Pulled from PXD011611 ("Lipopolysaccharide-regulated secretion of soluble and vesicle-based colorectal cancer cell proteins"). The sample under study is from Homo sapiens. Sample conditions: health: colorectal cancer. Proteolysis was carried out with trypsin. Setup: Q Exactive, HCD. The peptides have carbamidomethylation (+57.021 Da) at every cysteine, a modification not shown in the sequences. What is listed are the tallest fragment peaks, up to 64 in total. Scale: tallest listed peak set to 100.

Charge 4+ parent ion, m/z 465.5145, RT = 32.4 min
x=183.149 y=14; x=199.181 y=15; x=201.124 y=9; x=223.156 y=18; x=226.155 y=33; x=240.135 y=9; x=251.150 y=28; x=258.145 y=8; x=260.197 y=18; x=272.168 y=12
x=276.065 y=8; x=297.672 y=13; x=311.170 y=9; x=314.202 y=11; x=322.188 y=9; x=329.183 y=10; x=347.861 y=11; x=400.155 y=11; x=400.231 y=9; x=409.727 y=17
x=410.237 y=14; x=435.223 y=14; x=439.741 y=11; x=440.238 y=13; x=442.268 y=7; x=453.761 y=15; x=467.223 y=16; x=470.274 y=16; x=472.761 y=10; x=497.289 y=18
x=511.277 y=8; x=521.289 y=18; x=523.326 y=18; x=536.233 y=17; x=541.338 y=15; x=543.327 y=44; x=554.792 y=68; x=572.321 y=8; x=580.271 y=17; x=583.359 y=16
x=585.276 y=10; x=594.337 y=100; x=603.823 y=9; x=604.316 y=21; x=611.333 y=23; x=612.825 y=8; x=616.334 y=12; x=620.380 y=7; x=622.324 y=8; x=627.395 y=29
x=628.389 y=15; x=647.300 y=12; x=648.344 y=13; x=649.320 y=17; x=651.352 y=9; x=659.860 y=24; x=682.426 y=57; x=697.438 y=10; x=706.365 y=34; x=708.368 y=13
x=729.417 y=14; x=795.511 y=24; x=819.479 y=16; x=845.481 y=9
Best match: EKIVAPISDSPKPPPQR [99%]
Mods: none
Formula: C83H139N23O25
Theoretical neutral mass: 1858.0312 Da
Precursor error: -1.3 ppm
Cleavages seen: 10 of 16
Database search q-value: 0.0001
Organism: Homo sapiens
Observed mass: 1858.029 Da
Ion assignments:
240.135 b2-H2O+
258.145 b2+
297.672 y5++
400.231 y3+
440.238 y12+++
453.761 y8++
497.289 y4+
511.277 y9++
523.326 b5-H2O+
541.338 b5+
554.792 y10++
594.337 y5+
611.333 y11++
620.380 b6-H2O+
651.352 y12-NH3++
659.860 y12++
819.479 y7+